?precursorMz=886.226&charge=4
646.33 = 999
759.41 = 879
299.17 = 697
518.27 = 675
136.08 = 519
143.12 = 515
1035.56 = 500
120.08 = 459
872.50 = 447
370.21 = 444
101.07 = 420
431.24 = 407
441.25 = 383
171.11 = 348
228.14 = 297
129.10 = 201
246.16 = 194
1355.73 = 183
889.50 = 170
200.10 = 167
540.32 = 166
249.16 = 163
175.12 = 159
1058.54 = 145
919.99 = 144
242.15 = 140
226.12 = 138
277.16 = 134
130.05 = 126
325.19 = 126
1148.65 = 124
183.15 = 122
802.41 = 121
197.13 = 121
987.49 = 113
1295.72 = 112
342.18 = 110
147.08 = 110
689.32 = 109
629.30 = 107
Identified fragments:
101.07	imm. Q
120.08	imm. F
136.08	imm. Y
143.12	a2
171.11	b2
175.12	y1
200.10	internal QA
228.14	internal VQ
242.15	internal LQ
246.16	y2
249.16	internal LY-CO
277.16	internal LY
299.17	b3
370.21	b4
431.24	y4
441.25	b5
518.27	y5
540.32	b6
629.30	y6-NH3
646.33	y6
759.41	y7
872.50	y8
1035.56	y9
1058.54	b19-NH3++
1148.65	y10
1295.72	y11
1355.73	y23++
Candidate: AVQAAVQYPYEVGIKKEEELFLYLLQSGQAR isolated at M+1 - good
PTMs: none | Molecular formula: C163H254N40O48 | Calculated monoisotopic mass: 3539.8664 Da | Explained intensity: 85% | Protein's organism: Homo sapiens | Precursor neutral mass: 3540.875 Da (M+1 peak)

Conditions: Origin (species): Homo sapiens. Protein digestion was performed with trypsin. The data were collected using HCD fragmentation.